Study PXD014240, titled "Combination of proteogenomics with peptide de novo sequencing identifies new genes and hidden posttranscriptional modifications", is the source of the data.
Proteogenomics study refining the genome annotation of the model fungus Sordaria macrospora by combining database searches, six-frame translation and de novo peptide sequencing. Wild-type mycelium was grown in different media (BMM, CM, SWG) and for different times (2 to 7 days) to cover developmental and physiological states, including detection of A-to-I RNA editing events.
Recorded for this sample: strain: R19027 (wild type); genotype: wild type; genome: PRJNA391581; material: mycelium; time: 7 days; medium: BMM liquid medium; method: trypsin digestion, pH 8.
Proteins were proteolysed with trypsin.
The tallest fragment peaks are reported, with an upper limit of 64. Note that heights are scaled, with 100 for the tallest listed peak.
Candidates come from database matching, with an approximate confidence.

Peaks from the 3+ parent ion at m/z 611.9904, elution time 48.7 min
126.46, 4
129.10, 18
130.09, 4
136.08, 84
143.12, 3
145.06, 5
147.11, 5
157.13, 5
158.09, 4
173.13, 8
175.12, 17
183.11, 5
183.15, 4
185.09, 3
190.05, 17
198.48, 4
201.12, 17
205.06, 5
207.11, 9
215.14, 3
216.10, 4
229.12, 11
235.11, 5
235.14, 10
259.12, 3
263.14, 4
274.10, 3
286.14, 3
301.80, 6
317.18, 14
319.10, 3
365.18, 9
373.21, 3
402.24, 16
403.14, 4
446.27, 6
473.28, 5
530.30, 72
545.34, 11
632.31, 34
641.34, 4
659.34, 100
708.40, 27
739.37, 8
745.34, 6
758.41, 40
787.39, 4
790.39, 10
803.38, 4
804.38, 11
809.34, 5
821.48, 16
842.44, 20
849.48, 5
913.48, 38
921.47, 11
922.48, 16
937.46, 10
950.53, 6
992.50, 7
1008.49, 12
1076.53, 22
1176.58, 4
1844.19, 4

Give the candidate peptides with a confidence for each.
KIM(ox)GDAPIAYVEGAGGIR
How sure: almost certain

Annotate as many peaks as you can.
136.08 -> imm Y; 158.09 -> y1-NH3; 175.12 -> y1; 201.12 -> internal VE-CO; 205.06 -> internal M(ox)G; 207.11 -> internal AY-CO; 229.12 -> internal VE; 235.11 -> internal AY; 235.14 -> internal YV-CO; 263.14 -> internal YV; 286.14 -> internal VEG; 365.18 -> b7++; 402.24 -> y4; 473.28 -> y5; 530.30 -> y6; 632.31 -> b6; 641.34 -> y7-H2O; 659.34 -> y7; 758.41 -> y8; 842.44 -> b8; 849.48 -> b9-CH4SO; 913.48 -> b9; 921.47 -> y9; 992.50 -> y10; 1076.53 -> b10

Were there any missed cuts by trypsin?
1, located after K1.

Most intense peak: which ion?
The annotation at m/z 659.34 is y7, which stands for the last 7 residues (EGAGGIR), charge 1+.

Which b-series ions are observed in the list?
b6, b7, b8, b9 and b10.